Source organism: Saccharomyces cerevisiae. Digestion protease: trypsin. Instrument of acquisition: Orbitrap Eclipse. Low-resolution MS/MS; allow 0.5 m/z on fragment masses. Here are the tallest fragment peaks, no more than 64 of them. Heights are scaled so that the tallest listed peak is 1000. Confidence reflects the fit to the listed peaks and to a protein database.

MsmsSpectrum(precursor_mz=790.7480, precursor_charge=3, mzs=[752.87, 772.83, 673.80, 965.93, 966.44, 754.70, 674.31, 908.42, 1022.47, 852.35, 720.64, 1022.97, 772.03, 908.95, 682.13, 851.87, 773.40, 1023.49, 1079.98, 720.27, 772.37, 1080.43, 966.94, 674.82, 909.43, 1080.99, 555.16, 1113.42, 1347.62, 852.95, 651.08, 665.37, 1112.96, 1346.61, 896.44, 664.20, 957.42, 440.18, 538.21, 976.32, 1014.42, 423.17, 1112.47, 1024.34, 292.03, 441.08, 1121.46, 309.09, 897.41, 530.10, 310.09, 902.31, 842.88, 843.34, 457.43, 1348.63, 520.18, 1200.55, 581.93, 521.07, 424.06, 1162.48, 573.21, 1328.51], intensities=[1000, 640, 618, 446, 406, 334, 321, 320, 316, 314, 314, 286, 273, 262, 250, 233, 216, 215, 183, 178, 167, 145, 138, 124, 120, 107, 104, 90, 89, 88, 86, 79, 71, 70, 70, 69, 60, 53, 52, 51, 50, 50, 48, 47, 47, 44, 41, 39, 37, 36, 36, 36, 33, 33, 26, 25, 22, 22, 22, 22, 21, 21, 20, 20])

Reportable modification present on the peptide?
No modification to report.

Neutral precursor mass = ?
Multiplying (m/z − 1.00728) by 3 gives a neutral mass of 2369.222 Da.

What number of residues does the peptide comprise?
It has 20 residues.

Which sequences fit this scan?
  NPDLDIDLKPSTQIRPYQEK	99%

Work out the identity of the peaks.
752.87 -> y19^3; 673.80 -> y11^2; 965.93 -> y16^2; 908.42 -> y15^2; 1022.47 -> y17^2; 852.35 -> y14^2; 720.64 -> y18^3; 682.13 -> y17^3; 1079.98 -> y18^2; 555.16 -> b5; 1346.61 -> y11; 896.44 -> b8; 664.20 -> y5; 440.18 -> b4; 538.21 -> b5-17; 423.17 -> b4-17; 1112.47 -> b19^2; 1121.46 -> b10; 309.09 -> b3-18; 897.41 -> b8 isotope; 530.10 -> y13^3; 581.93 -> y9^2; 1162.48 -> y9

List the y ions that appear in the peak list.
y5, y9, y11, y13, y14, y15, y16, y17, y18 and y19.

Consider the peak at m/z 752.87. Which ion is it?
The ion y19^3 accounts for m/z 752.87: the last 19 residues (PDLDIDLKPSTQIRPYQEK), charge 3+.

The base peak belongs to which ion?
m/z 752.87 corresponds to y19^3, i.e. the last 19 residues (PDLDIDLKPSTQIRPYQEK), charge 3+.